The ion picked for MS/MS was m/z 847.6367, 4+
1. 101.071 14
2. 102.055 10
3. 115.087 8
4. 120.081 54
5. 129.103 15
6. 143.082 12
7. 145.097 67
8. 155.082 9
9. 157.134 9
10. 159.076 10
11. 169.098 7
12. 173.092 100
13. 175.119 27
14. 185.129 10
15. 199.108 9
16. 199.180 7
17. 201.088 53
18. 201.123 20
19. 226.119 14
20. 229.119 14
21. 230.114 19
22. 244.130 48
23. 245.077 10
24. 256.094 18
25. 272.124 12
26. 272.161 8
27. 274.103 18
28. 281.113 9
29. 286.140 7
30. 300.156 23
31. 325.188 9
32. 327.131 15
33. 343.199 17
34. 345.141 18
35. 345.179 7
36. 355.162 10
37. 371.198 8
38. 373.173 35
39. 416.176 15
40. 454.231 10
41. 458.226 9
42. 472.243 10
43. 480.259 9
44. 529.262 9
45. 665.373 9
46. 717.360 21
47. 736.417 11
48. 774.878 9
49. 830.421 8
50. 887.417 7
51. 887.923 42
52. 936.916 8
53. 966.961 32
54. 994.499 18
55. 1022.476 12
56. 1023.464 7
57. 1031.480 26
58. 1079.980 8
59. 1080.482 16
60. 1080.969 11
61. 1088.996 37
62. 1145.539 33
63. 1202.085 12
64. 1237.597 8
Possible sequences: {"TAAEVADSAALLDEGTPEDRVS[Phospho]DEEAGKTGFR": 0.99}
Theoretical neutral mass: 3386.5151 Da | Precursor mass error: +0.8 ppm | Bonds covered: 12 of 31 | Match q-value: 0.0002 | From protein: AMP-activated protein kinase glycogen-binding domain-containing protein (NCU06247, Q7SBR0) | Residues: 885-916 | Organism: Neurospora crassa | Neutral mass: 3386.518 Da | Stretches of unproven order: T1-A2, A6-A10, L11-D13, E14-T16, P17-D23, G27-K28, T29-F31
Assigned peaks: 173.092 b2, 145.097 a2, 120.081 immonium F, 201.088 int. AE, 244.130 b3, 887.923 y16-H3PO4 2+, 1088.996 y20-H3PO4 2+, 373.173 b4, 1145.539 y21-H3PO4 2+, 966.961 y18-H3PO4 2+, 175.119 y1, 1031.480 y19-H3PO4 2+, 300.156 int. AEV, 717.360 y13-H3PO4 2+, 201.123 int. EV-CO, 230.114 int. SAA, 256.094 int. ADS-H2O, 994.499 y9, 345.141 int. ADSA, 274.103 int. ADS, 343.199 int. SAAL, 1080.482 y19 2+, 229.119 int. EV, 226.119 b3-H2O, 272.124 int. AAE, 143.082 int. AA, 1202.085 y22-H3PO4 2+, 736.417 y7, 159.076 int. SA, 245.077 int. DE, 355.162 b4-H2O, 472.243 b5, 185.129 int. AL, 102.055 immonium E, 454.231 b5-H2O, 155.082 b2-H2O, 774.878 y14-H3PO4 2+, 480.259 y4, 665.373 y6, 199.108 int. TP, 157.134 int. AL-CO, 936.916 y16 2+, 1237.597 y23-H3PO4 2+, 115.087 int. AA-CO, 345.179 a4, 887.417 b10, 286.140 int. VAD

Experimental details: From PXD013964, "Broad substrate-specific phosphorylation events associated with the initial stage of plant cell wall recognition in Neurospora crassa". The specimen is from Neurospora crassa. Sample details: strain: FGSC 2489; genotype: wild type; medium: Vogel's salts, pre-grown on 2% sucrose; treatment: D-glucose; dose: 2 mM; time: 2 minute; extract: IMAC phosphopeptide enrichment. For digestion, trypsin was used. The mass spectrometer was Q Exactive.